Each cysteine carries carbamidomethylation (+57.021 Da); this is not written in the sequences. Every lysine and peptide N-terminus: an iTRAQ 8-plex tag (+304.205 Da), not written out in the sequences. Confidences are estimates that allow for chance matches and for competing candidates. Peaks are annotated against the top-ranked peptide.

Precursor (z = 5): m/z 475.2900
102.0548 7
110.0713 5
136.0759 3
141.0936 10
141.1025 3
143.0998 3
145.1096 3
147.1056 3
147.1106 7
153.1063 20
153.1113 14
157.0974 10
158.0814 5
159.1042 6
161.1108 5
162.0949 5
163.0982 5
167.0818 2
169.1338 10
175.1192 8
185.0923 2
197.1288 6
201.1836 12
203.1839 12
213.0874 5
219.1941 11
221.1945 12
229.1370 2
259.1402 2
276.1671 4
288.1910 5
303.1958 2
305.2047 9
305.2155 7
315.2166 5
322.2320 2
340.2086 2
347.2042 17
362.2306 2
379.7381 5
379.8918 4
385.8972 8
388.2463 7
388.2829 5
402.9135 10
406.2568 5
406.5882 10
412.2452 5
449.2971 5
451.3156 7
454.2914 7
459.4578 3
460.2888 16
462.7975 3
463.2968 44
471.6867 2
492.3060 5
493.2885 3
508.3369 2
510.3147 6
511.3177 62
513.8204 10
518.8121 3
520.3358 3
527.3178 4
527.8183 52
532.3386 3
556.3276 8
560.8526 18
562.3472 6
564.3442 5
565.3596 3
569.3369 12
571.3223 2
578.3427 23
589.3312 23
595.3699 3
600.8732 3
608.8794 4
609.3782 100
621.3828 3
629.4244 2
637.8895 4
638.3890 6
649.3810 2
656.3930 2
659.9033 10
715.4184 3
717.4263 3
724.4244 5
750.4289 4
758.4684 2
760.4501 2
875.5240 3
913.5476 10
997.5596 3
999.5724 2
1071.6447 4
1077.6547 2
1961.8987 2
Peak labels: y1 +R at 175.12 | y2 +T at 276.17 | y3 +A at 347.20 | y4 +I at 460.29 | y5 +E at 589.33 | y6++ +K at 511.32 | y7++ +V at 560.85 | y8++ +P at 609.38 | y8+++ at 406.59 | y9++ +T at 659.90 | y10++ +E at 724.42 | y12+++ +SK at 656.39 | b1 +T at 406.26 | b2 +S at 493.29 | b3++ +K at 463.30 | b4++ +E at 527.82 | b5++ +T at 578.34 | b8+++ +PVK at 595.37 | b9+++ +E at 638.39 | y2-NH3 at 259.14 | y5-H2O at 571.32 | y8-NH3++ at 600.87 | y10-H2O++ at 715.42 | b3-H2O++ at 454.29 | b4-H2O++ at 518.81 | b5-H2O++ at 569.34 | parent-H2O^5 at 471.69 | internal PV-CO at 169.13 | internal PV at 197.13 | internal SK at 520.34 | internal KE at 562.35 | internal PVK at 629.42 | internal SKE at 649.38 | internal SKET at 750.43 | internal PVKE at 758.47 | internal KETP at 760.45 | immonium E at 102.05 | whole tag at 305.22
Shortlist:
#1 TSKETPVKEIATR, probability 99%
Molecular formula: C83[13C]21H182N27[15N]3O31
Explained intensity: 59%

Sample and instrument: The sample derives from Phaeodactylum tricornutum. The sample: material: cells; fraction: fraction 3. The mass spectrometer was LTQ Orbitrap Velos.